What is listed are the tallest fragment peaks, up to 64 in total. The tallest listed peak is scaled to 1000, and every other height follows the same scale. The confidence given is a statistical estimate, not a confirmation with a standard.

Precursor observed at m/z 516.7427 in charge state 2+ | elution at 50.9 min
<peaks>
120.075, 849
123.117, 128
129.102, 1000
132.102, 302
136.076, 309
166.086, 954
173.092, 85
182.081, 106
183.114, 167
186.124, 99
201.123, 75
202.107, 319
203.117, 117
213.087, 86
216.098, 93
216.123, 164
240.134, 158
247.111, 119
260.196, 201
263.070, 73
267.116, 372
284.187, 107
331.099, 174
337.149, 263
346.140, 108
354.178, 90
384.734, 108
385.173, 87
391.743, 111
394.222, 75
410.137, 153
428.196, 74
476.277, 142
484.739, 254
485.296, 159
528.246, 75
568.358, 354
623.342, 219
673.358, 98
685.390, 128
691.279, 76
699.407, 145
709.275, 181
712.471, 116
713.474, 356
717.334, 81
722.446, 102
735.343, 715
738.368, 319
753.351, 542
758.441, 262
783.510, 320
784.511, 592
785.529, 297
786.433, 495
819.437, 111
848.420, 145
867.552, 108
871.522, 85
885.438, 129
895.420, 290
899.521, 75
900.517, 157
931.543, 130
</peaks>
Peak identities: y1 +L = 132.10, y2 +K = 260.20, y4 +SE = 476.28, y5 +F = 623.34, y6 +D = 738.37, y7 +F = 885.44, b3 +M(ox)FD = 410.14, b3-CH4SO = 346.14, a2 = 267.12, prec-CH4SO^2+ = 484.74
Possible identities:
  M(ox)FDFSEKL: highly likely, 90%
PTMs: oxidation on M1 | Molecular formula: C47H69N9O15S | Error: +7.2 ppm | Matched intensity: 15% | Cleavages seen: 6 of 7 | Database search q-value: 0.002 | Protein: Nuclear receptor subfamily 1 group D member 1 (NR1D1, P20393) | Protein positions: 520-527 | Organism: Homo sapiens | Neutral mass: 1031.471 Da | Order taken from the database: S5-E6

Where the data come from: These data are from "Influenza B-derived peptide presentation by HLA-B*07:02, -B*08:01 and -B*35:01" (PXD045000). The specimen is from Homo sapiens. Recorded for this sample: strain: C1R.B*35:01; material: B-lymphoblastoid cells; genotype: transfected with HLA-B*35:01; treatment: uninfected; extract: HLA class I peptides immunopurified with W6/32 antibody; fraction: pool 7. Take into account that no protease digestion was applied to these peptides. Instrument of acquisition: Q Exactive.